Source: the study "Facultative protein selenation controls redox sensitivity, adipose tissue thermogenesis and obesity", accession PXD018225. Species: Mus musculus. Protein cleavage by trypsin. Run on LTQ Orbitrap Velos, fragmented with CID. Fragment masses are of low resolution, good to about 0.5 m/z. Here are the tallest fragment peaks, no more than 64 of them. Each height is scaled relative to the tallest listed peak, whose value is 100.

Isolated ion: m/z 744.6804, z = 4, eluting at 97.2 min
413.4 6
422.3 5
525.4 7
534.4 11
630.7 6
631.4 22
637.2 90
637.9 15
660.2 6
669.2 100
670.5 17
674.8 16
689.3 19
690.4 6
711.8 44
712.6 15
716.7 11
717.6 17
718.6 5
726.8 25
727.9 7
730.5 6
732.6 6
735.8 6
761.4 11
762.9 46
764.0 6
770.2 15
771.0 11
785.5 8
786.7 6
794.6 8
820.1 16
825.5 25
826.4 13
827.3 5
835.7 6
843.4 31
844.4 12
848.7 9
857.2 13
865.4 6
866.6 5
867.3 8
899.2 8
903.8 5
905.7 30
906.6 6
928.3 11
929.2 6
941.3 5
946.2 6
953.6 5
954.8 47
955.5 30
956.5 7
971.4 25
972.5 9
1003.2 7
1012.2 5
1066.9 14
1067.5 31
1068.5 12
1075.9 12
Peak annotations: no assignments
Best hit: unassigned
Precursor neutral mass: 2974.692 Da